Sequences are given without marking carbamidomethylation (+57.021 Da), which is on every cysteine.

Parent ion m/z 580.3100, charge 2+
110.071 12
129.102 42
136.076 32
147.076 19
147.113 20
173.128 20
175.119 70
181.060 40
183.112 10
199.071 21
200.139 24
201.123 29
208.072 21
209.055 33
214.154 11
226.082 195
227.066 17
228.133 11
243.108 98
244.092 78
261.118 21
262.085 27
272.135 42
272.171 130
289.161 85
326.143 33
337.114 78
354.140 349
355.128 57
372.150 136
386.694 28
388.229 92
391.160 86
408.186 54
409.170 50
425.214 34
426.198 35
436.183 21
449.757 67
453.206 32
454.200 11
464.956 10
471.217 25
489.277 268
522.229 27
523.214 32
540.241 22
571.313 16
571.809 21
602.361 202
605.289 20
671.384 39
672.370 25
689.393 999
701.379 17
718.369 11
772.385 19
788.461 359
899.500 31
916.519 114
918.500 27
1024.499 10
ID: ENQVSLTVNR (prob. 90%)
Precursor error: +5.3 ppm
Matched intensity: 77%
Source protein: Immunoglobulin superfamily member 6 (IGSF6, O95976)
Protein's organism: Homo sapiens
Measured neutral mass: 1158.605 Da
Peaks accounted for:
110.071 12 unassigned
129.102 42 unassigned
136.076 32 unassigned
147.076 19 unassigned
147.113 20 unassigned
173.128 20 SL-CO internal
175.119 70 y1
181.060 40 unassigned
183.112 10 SL-H2O internal
199.071 21 unassigned
200.139 24 QV-CO internal
201.123 29 SL internal
208.072 21 unassigned
209.055 33 unassigned
214.154 11 unassigned
226.082 195 b2-H2O
227.066 17 b2-NH3
228.133 11 QV internal
243.108 98 NQ internal
244.092 78 b2
261.118 21 unassigned
262.085 27 unassigned
272.135 42 y2-NH3
272.171 130 unassigned
289.161 85 y2
326.143 33 unassigned
337.114 78 unassigned
354.140 349 b3-H2O
355.128 57 b3-NH3
372.150 136 b3
386.694 28 unassigned
388.229 92 y3
391.160 86 unassigned
408.186 54 unassigned
409.170 50 unassigned
425.214 34 unassigned
426.198 35 unassigned
436.183 21 unassigned
449.757 67 y8-H2O++
453.206 32 b4-H2O
454.200 11 unassigned
464.956 10 unassigned
471.217 25 b4
489.277 268 y4
522.229 27 unassigned
523.214 32 unassigned
540.241 22 b5-H2O
571.313 16 unassigned
571.809 21 unassigned
602.361 202 y5
605.289 20 unassigned
671.384 39 y6-H2O
672.370 25 y6-NH3
689.393 999 y6
701.379 17 unassigned
718.369 11 unassigned
772.385 19 b7
788.461 359 y7
899.500 31 y8-NH3
916.519 114 y8
918.500 27 unassigned
1024.499 10 unassigned

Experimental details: organism=Homo sapiens. Protease used: trypsin. Acquired with HCD fragmentation.